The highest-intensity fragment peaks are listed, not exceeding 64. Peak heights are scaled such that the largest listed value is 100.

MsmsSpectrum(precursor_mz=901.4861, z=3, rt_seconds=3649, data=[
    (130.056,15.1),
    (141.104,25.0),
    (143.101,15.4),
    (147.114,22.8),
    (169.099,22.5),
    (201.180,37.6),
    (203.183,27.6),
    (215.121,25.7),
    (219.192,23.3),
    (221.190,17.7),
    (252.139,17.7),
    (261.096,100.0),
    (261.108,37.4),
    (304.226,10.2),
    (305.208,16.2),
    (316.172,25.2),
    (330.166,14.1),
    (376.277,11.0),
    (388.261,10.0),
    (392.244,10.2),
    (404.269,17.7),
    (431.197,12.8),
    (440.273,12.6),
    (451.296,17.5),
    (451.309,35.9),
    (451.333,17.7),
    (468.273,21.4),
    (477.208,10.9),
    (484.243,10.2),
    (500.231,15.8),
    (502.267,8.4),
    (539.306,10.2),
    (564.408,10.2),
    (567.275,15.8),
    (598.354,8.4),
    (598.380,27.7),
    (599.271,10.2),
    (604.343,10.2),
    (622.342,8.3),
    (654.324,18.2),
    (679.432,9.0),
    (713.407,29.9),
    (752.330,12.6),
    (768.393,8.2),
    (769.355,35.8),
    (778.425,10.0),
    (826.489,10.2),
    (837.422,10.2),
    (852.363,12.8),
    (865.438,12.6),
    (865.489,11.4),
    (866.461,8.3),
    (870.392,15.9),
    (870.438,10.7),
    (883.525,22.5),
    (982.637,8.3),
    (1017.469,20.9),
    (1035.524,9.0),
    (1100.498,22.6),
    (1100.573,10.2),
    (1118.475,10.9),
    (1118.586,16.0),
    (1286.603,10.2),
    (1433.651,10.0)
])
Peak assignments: 451.309 -> y(1) | 598.380 -> y(2) | 713.407 -> y(3) | 826.489 -> y(4) | 883.525 -> y(5) | 468.273 -> b(1) | 539.306 -> b(2) | 654.324 -> b(3) | 769.355 -> b(4) | 870.392 -> b(5) | 1017.469 -> b(6) | 1286.603 -> b(9) | 1433.651 -> b(10) | 865.489 -> y(5)-H2O | 1100.498 -> b(7)-H2O | 440.273 -> a(1) | 305.208 -> tag ion
Proposed peptides:
1. [iTRAQ8plex]-YADDTFTPAFVSTVGIDFK[iTRAQ8plex] | 0.99
PTMs: an iTRAQ 8-plex tag on the N-terminus and an iTRAQ 8-plex tag on K19 | Elemental formula: C112[13C]14H188N26[15N]2O37 | Mass error: +9.8 ppm | Share of listed intensity explained: 30% | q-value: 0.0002 | Measured neutral mass: 2701.436 Da | Order taken from the database: T7-A9, V11-V14

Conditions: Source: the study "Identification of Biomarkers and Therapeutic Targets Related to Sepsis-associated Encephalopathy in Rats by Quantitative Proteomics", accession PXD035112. Sample source (organism): Rattus norvegicus. Recorded for this sample: strain: Sprague-Dawley; material: whole brain tissue; time: 24 h after surgery; mixed groups: cecal ligation and puncture sepsis and sham surgery. Proteins were subjected to digestion with trypsin. Which instrument? TripleTOF 5600.